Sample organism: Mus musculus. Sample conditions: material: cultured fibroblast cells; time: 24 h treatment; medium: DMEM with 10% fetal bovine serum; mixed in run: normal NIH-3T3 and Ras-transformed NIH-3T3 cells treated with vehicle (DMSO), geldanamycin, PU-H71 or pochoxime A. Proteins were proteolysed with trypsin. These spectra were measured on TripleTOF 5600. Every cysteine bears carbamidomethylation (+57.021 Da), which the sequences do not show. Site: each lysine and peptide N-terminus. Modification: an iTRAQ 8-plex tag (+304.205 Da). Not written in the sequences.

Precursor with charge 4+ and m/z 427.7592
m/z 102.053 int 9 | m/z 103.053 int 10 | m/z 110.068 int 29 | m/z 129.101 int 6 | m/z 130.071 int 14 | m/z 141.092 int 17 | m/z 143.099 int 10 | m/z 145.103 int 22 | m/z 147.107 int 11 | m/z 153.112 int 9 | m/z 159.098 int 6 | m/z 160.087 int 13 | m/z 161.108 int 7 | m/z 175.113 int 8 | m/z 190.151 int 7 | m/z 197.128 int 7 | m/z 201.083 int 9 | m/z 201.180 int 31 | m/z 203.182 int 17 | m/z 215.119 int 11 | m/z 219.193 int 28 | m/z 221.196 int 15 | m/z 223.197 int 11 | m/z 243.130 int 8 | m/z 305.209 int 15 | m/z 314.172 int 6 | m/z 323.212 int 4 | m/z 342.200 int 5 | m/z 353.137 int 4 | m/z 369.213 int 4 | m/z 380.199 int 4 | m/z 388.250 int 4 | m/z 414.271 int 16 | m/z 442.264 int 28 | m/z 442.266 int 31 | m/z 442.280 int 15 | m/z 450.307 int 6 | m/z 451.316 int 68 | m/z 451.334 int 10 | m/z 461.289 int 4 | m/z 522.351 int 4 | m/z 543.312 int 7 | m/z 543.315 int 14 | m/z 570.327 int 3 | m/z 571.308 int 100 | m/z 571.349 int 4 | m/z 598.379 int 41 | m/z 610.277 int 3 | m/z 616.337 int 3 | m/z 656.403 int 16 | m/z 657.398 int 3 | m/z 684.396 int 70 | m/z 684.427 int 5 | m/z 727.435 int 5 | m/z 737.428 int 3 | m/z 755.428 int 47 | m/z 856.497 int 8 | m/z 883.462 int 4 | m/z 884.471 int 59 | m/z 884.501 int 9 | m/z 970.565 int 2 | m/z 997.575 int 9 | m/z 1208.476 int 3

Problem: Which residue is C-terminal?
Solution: Lysine, written K.

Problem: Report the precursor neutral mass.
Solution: Taking the proton mass 1.00728 off the m/z and then multiplying by 4 gives 1707.008 Da.

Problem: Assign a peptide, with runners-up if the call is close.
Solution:
  HELAEIIFK 99%

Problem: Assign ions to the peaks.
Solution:
451.316,y1
598.379,y2
442.266,b1
571.308,b2
684.396,b3
755.428,b4
884.471,b5
997.575,b6
737.428,b4-H2O
369.213,b4-H2O(2+)
414.271,a1
543.315,a2
656.403,a3
727.435,a4
243.130,EL internal
102.053,imm E
110.068,imm H
305.209,tag ion

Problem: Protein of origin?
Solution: Small ribosomal subunit protein uS17m (Mrps17, Q9CQE3), residues 79 to 87.

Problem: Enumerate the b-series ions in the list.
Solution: b1, b2, b3, b4, b5 and b6.

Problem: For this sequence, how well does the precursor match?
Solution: A theoretical m/z of 427.7618 puts the error at -6.1 ppm.

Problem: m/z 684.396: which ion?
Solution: m/z 684.396 = b3; the first 3 residues (HEL), charge 1+.